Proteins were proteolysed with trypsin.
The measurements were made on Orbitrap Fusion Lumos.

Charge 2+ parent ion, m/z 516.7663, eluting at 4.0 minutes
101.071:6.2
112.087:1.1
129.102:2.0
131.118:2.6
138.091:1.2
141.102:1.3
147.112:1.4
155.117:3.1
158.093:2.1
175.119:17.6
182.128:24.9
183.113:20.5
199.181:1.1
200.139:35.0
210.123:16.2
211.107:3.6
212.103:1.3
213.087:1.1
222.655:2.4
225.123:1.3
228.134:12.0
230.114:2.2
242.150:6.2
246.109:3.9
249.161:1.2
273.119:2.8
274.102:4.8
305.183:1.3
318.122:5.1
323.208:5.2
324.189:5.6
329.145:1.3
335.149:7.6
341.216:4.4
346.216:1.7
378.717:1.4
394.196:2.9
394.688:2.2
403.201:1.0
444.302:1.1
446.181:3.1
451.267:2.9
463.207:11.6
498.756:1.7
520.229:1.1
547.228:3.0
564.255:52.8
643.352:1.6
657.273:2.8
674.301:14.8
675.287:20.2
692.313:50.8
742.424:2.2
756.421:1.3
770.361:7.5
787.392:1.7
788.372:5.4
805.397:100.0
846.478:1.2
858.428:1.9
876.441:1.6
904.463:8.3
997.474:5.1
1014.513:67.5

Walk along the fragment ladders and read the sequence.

Precursor neutral mass is 1031.518 Da (m/z 516.7663, charge state 2+).

y ladder from the C-terminus, baseline water + proton = 19.018:
y1 175.119: +156.101 = R
y2 335.149: +160.030 = C(+57.02)
y3 463.207: +128.058 = Q
y4 564.255: +101.048 = T
y5 692.313: +128.058 = Q
y6 805.397: +113.084 = L/I
y7 904.463: +99.066 = V
Beyond the last y ion, up to the whole peptide (MH+): 128.06 = Q

We read the b series from the N-terminus, starting from a proton (1.007):
b2 228.134: +227.127 = possibly A + R, or L/I + N, or Q + V
b3 341.216: +113.082 = L/I

Match: QVLQTQC[+57.0215]R, calculated mass 1031.518 Da. The mass differences alone cannot distinguish L from I.

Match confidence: 99%
Fragment ions:
175.12: y1
335.15: y2
463.21: y3
564.26: y4
692.31: y5
805.40: y6
403.20: y6(2+)
904.46: y7
228.13: b2
341.22: b3
158.09: y1-17
318.12: y2-17
446.18: y3-17
547.23: y4-17
674.30: y5-18
675.29: y5-17
787.39: y6-18
788.37: y6-17
394.20: y6-18(2+)
394.69: y6-17(2+)
210.12: b2-18
211.11: b2-17
323.21: b3-18
324.19: b3-17
451.27: b4-18
101.07: a1
200.14: a2
212.10: QT-18 internal
230.11: QT internal
242.15: LQ internal
112.09: R-17 immonium